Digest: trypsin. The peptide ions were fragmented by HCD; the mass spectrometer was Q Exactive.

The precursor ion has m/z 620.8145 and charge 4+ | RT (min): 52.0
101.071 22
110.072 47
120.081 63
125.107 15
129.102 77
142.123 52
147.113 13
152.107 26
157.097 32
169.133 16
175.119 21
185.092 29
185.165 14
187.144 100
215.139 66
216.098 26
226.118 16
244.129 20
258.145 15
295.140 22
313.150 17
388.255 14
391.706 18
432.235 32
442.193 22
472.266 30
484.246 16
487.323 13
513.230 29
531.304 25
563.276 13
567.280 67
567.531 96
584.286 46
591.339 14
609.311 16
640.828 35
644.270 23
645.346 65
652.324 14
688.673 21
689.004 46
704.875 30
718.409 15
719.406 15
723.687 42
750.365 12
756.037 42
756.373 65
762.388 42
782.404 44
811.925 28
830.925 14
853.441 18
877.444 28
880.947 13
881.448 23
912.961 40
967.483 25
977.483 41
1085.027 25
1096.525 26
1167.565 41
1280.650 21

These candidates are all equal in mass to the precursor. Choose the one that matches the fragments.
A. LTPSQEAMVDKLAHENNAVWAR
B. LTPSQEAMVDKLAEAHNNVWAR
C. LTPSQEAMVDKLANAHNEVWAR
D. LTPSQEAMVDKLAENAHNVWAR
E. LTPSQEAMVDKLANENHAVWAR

Answer: D

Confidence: firm, 99%
Matched peaks: [(101.071, "immonium Q"), (110.072, "immonium H"), (157.097, "internal PS-CO"), (175.119, "y1"), (185.092, "internal PS"), (187.144, "a2"), (215.139, "b2"), (216.098, "internal SQ"), (244.129, "internal DK"), (295.140, "internal PSQ-H2O"), (313.150, "internal PSQ"), (391.706, "y6++"), (432.235, "y3"), (442.193, "internal PSQE"), (484.246, "y8++"), (513.230, "internal PSQEA"), (531.304, "y4"), (567.280, "y20++++"), (567.531, "y20++++ M+1"), (584.286, "y10++"), (640.828, "y11++"), (644.270, "internal PSQEAM"), (645.346, "y5"), (704.875, "y12++"), (723.687, "y19+++"), (756.037, "y20+++"), (756.373, "y20+++ M+1"), (762.388, "y13++"), (782.404, "y6"), (811.925, "y14++"), (853.441, "y7"), (877.444, "y15++"), (912.961, "y16++"), (967.483, "y8"), (977.483, "y17++"), (1085.027, "y19++"), (1096.525, "y9"), (1167.565, "y10"), (1280.650, "y11")]